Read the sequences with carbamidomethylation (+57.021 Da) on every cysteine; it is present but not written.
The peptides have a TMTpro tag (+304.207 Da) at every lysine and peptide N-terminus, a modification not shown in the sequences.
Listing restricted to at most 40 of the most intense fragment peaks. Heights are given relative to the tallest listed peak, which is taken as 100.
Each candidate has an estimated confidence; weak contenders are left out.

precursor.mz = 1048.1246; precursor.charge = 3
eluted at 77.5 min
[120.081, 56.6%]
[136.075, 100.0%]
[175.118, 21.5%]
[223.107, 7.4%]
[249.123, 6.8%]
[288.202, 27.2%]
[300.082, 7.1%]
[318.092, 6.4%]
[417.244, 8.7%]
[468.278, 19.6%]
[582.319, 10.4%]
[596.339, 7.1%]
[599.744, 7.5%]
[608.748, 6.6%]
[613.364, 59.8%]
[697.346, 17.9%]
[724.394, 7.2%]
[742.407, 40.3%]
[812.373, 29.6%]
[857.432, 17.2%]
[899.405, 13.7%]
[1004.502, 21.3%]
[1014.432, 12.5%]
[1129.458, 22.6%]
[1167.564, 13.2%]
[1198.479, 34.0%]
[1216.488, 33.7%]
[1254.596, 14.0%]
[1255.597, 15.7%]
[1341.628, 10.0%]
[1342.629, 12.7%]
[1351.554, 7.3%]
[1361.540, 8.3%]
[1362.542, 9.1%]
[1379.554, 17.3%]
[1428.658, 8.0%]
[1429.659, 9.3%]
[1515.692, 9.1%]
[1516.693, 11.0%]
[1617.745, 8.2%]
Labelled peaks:
mz,ion
120.081,immonium F
136.075,immonium Y
175.118,y1
249.123,internal FT
288.202,y2
300.082,internal DDS-H2O
318.092,internal DDS
417.244,y3
468.278,b1
582.319,b2
596.339,y5-NH3
613.364,y5
697.346,b3
724.394,y6-H2O
742.407,y6
812.373,b4
857.432,y7
899.405,b5
1004.502,y8
1014.432,b6
1129.458,b7
1167.564,y9
1198.479,b8-H2O
1216.488,b8
1254.596,y10
1255.597,y10 iso1
1341.628,y11
1342.629,y11 iso1
1351.554,a9
1361.540,b9-H2O
1362.542,b9-H2O iso1
1379.554,b9
1428.658,y12
1429.659,y12 iso1
1515.692,y13
1516.693,y13 iso1
Top candidate: YNDDSDDSYFTSSSSYFDEPVELR
Confidence: very strong
Modifications: only the fixed ones
Molecular formula: C131[13C]7H193N29[15N]2O53
Calculated mass: 3141.3536 Da
Error: -0.5 ppm
Matched intensity: 96%
Cleavages seen: 21 of 23
Protein: ADP-ribosylation factor GTPase-activating protein 3 (ARFGAP3, Q9NP61)
Order not shown by the fragments: F10-T11, P20-V21

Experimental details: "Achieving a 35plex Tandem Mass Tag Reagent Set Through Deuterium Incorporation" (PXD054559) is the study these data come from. Species: Homo sapiens. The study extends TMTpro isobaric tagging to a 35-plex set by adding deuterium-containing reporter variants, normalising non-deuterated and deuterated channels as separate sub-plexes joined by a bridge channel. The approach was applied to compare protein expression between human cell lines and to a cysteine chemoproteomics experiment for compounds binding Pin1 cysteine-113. Experimental condition: material: cells. Cleavage enzyme: trypsin. The spectra were recorded with HCD fragmentation.